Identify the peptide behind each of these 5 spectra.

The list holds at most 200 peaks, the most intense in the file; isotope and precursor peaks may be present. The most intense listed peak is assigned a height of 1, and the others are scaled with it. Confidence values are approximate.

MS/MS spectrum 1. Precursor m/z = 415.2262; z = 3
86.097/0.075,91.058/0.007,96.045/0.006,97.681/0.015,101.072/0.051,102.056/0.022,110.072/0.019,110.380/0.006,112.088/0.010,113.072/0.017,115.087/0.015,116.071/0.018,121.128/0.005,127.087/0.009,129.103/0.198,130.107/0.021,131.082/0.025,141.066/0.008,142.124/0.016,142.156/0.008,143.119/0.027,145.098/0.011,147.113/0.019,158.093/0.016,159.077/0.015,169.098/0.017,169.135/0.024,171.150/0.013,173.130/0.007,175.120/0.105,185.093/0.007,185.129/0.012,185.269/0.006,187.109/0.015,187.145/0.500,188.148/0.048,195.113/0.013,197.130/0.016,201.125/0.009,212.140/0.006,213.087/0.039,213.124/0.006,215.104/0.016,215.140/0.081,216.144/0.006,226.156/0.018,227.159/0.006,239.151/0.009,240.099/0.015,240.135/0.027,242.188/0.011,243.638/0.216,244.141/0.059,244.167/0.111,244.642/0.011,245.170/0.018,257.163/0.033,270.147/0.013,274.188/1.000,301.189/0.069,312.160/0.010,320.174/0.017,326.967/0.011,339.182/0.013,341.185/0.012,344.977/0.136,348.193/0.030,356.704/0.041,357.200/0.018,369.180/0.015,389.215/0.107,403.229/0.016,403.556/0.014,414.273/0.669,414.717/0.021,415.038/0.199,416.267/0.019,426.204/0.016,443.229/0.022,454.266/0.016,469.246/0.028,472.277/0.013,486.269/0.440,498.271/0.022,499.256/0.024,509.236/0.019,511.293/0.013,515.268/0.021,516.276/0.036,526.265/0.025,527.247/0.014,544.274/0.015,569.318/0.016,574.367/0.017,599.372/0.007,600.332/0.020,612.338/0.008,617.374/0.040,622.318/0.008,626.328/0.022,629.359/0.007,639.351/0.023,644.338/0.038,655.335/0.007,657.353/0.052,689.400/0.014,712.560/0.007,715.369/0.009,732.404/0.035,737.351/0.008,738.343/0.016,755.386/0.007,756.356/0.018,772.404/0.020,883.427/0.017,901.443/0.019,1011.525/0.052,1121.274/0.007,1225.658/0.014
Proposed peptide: TLKEQGTPDVR, confident
PTMs: none
Ion assignments: 86.097 = immonium L/I | 101.072 = immonium Q | 102.056 = immonium E | 112.088 = immonium R-NH3 | 131.082 = int. GT-CO | 141.066 = int. GT-H2O | 158.093 = y1-NH3 | 159.077 = int. GT | 175.120 = y1 | 185.093 = int. PD-CO | 187.109 = int. DV-CO | 187.145 = a2 | 188.148 = a2 isotope | 195.113 = y3++ | 197.130 = b2-H2O | 213.087 = int. PD | 215.104 = int. DV | 215.140 = b2 | 216.144 = b2 isotope | 242.188 = int. LK | 243.638 = y4++ | 244.141 = y4++ isotope | 244.642 = y4++ 2nd isotope | 257.163 = y2-NH3 | 274.188 = y2 | 320.174 = b6-H2O++ | 389.215 = y3 | 443.229 = int. KEQG | 454.266 = b4-H2O | 469.246 = y4-NH3 | 472.277 = b4 | 486.269 = y4 | 515.268 = y9++ | 600.332 = b5 | 626.328 = y6-H2O | 639.351 = b6-H2O | 644.338 = y6 | 657.353 = b6 | 772.404 = y7 | 883.427 = y8-H2O | 901.443 = y8 | 1011.525 = y9-H2O

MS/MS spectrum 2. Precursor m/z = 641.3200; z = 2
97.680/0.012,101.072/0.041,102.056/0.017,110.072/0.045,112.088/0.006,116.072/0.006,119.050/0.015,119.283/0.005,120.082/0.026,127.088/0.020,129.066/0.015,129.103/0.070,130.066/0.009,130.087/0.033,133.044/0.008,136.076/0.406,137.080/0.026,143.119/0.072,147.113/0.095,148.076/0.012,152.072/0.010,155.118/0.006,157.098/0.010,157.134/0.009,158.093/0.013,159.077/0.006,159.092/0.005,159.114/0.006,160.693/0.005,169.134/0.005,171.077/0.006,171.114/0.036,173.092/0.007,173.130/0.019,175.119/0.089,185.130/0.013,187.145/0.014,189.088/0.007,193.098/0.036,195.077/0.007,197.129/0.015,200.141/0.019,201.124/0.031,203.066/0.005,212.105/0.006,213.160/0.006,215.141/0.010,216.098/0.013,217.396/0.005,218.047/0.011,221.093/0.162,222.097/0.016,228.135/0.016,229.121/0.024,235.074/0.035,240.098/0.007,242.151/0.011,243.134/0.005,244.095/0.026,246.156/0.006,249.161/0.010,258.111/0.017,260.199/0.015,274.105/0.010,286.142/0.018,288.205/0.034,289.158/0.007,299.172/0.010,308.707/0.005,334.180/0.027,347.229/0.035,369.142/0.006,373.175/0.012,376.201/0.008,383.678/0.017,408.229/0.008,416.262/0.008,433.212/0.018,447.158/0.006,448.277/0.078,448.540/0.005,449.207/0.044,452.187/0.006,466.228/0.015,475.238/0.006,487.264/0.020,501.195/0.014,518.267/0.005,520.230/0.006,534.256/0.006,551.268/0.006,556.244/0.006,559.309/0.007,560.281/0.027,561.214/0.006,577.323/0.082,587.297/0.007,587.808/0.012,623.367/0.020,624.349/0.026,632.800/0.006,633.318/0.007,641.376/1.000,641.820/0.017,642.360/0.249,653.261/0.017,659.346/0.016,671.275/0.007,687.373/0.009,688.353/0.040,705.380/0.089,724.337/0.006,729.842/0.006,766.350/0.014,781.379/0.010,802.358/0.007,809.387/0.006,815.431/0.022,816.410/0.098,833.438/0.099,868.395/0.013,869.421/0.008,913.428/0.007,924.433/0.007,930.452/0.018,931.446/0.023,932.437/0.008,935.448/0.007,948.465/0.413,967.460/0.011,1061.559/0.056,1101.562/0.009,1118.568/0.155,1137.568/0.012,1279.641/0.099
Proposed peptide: YGIDQQETSLK, confident
PTMs: none
Ion assignments: 101.072 = immonium Q | 102.056 = immonium E | 129.103 = y1-H2O | 130.087 = y1-NH3 | 136.076 = immonium Y | 137.080 = immonium Y isotope | 143.119 = int. GI-CO | 147.113 = y1 | 171.077 = int. TS-H2O | 171.114 = int. GI | 173.130 = int. SL-CO | 189.088 = int. TS | 193.098 = a2 | 201.124 = int. SL | 216.098 = int. DQ-CO | 221.093 = b2 | 222.097 = b2 isotope | 229.121 = int. ID | 240.098 = int. QE-H2O | 244.095 = int. DQ | 258.111 = int. QE | 260.199 = y2 | 286.142 = int. GID | 289.158 = y5++ | 334.180 = b3 | 347.229 = y3 | 448.277 = y4 | 449.207 = b4 | 466.228 = y8-NH3++ | 501.195 = int. DQQE | 551.268 = y10-NH3++ | 559.309 = y5-H2O | 577.323 = y5 | 632.800 = precursor-NH3++ | 687.373 = y6-H2O | 688.353 = y6-NH3 | 705.380 = y6 | 815.431 = y7-H2O | 816.410 = y7-NH3 | 833.438 = y7 | 930.452 = y8-H2O | 931.446 = y8-NH3 | 948.465 = y8 | 1061.559 = y9 | 1101.562 = y10-NH3 | 1118.568 = y10

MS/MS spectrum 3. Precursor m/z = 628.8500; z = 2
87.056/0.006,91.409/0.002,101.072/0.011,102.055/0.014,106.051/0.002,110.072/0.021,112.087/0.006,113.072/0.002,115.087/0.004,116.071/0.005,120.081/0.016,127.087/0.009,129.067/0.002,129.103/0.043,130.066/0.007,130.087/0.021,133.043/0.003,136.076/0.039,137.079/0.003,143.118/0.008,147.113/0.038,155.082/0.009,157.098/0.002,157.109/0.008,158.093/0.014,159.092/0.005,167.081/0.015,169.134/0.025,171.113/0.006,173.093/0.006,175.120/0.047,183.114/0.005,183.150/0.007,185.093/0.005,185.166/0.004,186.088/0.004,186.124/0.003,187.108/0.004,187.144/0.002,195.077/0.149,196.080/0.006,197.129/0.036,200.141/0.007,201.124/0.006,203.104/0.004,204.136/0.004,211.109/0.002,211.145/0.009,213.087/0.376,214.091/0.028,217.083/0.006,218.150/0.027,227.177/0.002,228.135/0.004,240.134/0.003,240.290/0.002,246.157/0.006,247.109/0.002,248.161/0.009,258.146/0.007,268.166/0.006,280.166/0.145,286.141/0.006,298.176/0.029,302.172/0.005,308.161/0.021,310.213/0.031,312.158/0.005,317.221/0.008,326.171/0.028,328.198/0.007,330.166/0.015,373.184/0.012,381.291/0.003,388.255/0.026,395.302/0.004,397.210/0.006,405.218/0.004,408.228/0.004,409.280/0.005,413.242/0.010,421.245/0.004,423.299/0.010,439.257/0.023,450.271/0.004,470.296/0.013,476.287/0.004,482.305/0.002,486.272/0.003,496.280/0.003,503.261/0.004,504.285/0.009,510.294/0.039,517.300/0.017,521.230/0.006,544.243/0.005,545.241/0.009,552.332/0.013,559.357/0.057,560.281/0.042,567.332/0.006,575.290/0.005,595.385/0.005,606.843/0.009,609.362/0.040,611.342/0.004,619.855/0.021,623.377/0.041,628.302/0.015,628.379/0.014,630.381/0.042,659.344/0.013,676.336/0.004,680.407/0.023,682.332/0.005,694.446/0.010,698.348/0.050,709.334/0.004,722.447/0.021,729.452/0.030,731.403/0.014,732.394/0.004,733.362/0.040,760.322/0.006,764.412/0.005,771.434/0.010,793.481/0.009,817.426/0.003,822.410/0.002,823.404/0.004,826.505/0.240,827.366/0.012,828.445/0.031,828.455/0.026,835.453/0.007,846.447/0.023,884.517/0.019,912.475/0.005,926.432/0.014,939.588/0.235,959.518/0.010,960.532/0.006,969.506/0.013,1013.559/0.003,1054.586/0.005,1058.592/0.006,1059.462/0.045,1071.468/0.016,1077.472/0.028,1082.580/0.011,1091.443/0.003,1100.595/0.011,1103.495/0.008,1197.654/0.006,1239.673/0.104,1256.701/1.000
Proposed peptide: RSELPDTLGLR, probable
PTMs: none; Source protein: Hexitol phosphatase B (hxpB, A0A7H8UIY3)
Ion assignments: 102.055 = immonium E | 112.087 = immonium R-NH3 | 157.109 = y1-H2O | 158.093 = y1-NH3 | 175.120 = y1 | 328.198 = y3-NH3 | 373.184 = b3 | 486.272 = b4 | 559.357 = y5 | 619.855 = precursor-H2O++ | 698.348 = b6 | 771.434 = y7 | 884.517 = y8 | 912.475 = b8 | 969.506 = b9 | 1013.559 = y9 | 1054.586 = a10 | 1082.580 = b10 | 1100.595 = y10 | 1256.701 = precursor

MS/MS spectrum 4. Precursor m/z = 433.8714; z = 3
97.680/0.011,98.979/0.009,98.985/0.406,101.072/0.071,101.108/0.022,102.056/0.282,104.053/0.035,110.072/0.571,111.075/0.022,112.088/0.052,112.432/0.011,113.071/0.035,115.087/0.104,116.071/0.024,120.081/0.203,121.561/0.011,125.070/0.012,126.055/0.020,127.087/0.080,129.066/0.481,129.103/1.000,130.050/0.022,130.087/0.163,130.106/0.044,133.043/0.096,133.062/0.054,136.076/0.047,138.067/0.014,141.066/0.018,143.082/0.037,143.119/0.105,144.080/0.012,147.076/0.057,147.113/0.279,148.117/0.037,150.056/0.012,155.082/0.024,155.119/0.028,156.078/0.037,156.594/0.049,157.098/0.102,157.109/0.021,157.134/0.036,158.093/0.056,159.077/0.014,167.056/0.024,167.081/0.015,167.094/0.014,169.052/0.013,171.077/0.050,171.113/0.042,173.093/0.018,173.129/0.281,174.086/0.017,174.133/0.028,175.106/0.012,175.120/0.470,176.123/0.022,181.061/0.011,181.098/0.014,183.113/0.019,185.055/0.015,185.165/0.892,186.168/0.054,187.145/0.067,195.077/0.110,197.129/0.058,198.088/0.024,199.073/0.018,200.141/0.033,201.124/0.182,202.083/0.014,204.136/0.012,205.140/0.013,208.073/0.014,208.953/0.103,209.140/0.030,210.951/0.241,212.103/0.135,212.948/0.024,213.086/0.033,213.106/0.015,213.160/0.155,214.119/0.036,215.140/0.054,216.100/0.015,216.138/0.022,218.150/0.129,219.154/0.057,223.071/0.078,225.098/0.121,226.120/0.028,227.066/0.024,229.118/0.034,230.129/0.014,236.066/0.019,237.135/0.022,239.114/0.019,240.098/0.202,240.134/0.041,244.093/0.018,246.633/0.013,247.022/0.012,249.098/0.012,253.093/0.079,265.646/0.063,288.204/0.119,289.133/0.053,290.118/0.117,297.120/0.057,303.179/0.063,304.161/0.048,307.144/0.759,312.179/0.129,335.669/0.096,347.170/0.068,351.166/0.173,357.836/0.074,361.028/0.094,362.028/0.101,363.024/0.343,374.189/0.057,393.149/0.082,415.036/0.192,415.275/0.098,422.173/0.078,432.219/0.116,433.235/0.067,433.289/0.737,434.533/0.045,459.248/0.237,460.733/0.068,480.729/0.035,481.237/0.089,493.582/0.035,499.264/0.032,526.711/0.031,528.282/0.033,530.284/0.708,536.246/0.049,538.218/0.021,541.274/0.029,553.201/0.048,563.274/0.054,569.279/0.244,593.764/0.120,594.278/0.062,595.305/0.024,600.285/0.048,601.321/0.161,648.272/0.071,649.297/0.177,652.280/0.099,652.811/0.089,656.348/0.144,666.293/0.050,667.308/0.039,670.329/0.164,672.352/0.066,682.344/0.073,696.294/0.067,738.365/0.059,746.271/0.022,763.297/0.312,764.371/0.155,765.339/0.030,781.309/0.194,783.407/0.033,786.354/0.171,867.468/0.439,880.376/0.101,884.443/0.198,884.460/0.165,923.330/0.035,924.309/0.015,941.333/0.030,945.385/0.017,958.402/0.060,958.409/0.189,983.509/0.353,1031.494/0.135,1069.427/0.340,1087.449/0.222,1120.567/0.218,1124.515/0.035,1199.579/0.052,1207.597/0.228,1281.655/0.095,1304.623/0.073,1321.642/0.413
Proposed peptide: LVEGDHNIDC[Carbamidomethyl]K, confident
PTMs: carbamidomethylation on C10
Ion assignments: 101.108 = immonium K | 102.056 = immonium E | 110.072 = immonium H | 111.075 = immonium H isotope | 129.103 = y1-H2O | 130.087 = y1-NH3 | 130.106 = y1-H2O isotope | 133.043 = immonium C(cam) | 147.113 = y1 | 148.117 = y1 isotope | 185.165 = a2 | 186.168 = a2 isotope | 213.160 = b2 | 289.133 = y2-H2O | 290.118 = y2-NH3 | 307.144 = y2 | 422.173 = y3 | 593.764 = y10++ | 649.297 = y5 | 786.354 = y6 | 958.402 = y8 | 1069.427 = y9-H2O | 1087.449 = y9

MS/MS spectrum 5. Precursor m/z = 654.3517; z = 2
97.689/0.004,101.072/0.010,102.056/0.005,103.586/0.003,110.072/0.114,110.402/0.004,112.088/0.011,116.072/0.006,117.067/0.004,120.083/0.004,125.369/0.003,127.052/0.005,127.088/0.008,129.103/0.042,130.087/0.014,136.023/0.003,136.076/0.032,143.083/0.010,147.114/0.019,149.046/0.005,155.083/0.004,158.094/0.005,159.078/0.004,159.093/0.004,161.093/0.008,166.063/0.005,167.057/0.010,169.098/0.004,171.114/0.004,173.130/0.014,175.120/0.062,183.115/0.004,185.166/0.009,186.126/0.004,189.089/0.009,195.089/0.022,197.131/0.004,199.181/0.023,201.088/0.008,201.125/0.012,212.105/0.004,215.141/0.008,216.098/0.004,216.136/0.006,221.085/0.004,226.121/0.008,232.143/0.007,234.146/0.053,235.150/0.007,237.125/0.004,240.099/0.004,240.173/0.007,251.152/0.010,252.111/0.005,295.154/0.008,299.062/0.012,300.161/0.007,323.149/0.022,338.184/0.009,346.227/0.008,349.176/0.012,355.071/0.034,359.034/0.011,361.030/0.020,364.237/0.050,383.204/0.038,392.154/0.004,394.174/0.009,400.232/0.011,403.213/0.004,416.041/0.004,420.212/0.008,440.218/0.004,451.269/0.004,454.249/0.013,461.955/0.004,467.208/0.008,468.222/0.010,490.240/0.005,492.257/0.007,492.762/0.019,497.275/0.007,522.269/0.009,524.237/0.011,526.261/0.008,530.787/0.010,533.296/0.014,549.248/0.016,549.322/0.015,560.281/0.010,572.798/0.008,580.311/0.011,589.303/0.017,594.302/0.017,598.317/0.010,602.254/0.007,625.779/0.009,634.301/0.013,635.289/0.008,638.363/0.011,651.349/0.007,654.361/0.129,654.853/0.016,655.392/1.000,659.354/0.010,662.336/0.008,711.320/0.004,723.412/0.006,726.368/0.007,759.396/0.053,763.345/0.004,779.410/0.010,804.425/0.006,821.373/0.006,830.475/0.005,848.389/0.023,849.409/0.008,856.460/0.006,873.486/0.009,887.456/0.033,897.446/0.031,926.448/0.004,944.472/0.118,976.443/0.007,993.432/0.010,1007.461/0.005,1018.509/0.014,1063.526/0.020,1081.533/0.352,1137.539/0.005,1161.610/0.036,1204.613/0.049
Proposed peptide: LIHGGAPELADSK, confident
PTMs: none
Ion assignments: 102.056 = immonium E | 110.072 = immonium H | 129.103 = y1-H2O | 130.087 = y1-NH3 | 147.114 = y1 | 169.098 = int. AP | 195.089 = int. HG | 199.181 = a2 | 216.136 = y2-H2O | 226.121 = int. GAP | 234.146 = y2 | 235.150 = y2 isotope | 251.152 = int. IH | 252.111 = int. HGG | 323.149 = int. HGGA | 346.227 = b3-H2O | 349.176 = y3 | 364.237 = b3 | 420.212 = y4 | 533.296 = y5 | 549.322 = b6 | 589.303 = y12-NH3++ | 654.361 = precursor++ | 662.336 = y6 | 759.396 = y7 | 887.456 = y9 | 944.472 = y10 | 1063.526 = y11-H2O | 1081.533 = y11 | 1161.610 = b12

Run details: Sample origin: Enterobacter cloacae. Cells treated overnight with probe plus NV716 were bead-lysed, clicked to desthiobiotin-PEG3-azide and enriched on streptavidin. Proteins ran briefly into a NuPAGE gel and were trypsin digested. LC-MS/MS ran on a Q Exactive Plus with HCD, label-free quantification. Cleaved with trypsin. Mass spectrometer used: Q Exactive Plus. Fragment m/z values are singly charged equivalents where a charge could be assigned, and as recorded otherwise.